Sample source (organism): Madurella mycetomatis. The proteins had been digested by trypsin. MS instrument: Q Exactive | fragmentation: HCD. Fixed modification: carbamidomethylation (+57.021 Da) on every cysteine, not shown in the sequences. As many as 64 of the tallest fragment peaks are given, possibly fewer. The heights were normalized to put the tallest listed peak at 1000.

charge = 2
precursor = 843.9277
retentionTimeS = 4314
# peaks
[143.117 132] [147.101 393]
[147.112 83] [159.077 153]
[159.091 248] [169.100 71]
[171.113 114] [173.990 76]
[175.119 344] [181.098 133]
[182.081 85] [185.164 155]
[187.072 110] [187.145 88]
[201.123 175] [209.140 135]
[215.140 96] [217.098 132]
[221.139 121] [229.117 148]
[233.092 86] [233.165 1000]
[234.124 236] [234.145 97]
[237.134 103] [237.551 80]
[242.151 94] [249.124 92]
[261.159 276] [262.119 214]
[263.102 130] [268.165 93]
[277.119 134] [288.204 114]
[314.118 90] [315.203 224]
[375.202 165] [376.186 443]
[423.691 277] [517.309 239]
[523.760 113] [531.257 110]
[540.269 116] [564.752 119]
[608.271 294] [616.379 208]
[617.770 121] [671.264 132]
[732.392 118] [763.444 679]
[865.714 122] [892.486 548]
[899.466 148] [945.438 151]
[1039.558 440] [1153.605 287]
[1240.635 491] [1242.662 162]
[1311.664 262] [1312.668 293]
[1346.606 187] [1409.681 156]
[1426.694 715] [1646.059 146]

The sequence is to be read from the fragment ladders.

In neutral form, the 2+ precursor at m/z 843.9277 has a mass of 1685.841 Da.

Start at 19.018 (water plus a proton) and follow the y series from the C-terminus:
y1 175.119: +156.101 = R
y2 288.204: +113.085 = L/I
y4 517.309: +229.105 = possibly Q + T (order not shown)
y5 616.379: +99.070 = V
y6 763.444: +147.065 = F
y7 892.486: +129.042 = E
y8 1039.558: +147.072 = F
y9 1153.605: +114.047 = N
y10 1240.635: +87.030 = S
y11 1311.664: +71.029 = A
y12 1426.694: +115.030 = D
Spacing between the final y ion and MH+: 260.15 = possibly F + L/I (order not shown)

b ions read from the N-terminal end; the starting point is a proton (1.007):
b2 261.159: +260.152 = possibly F + L/I (order not shown)
b3 376.186: +115.027 = D

The steps fix <260.152>DASNFEFV<229.105>LR, where a mass stands for residues that they leave open. Read L as L or I.

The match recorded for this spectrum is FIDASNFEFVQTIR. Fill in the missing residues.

- FI: calculated 260.152, observed 260.152
- QT: calculated 229.106, observed 229.105
Calculated mass 1685.841 Da; observed 1685.841 Da.

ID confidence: 99%
Assignments: 233.165 a2+; 1426.694 y12+; 763.444 y6+; 892.486 y7+; 1240.635 y10+; 376.186 b3+; 1039.558 y8+; 175.119 y1+; 1312.668 y11+ 13C; 1153.605 y9+; 261.159 b2+; 1311.664 y11+; 517.309 y4+; 234.124 int NF-CO; 262.119 int NF; 616.379 y5+; 201.123 int ID-CO; 375.202 int FVQ; 1409.681 y12-NH3+; 159.077 int AS; 229.117 int ID; 277.119 int FE; 288.204 y2+; 187.072 int DA; 215.140 int TI; 249.124 int FE-CO; 187.145 int TI-CO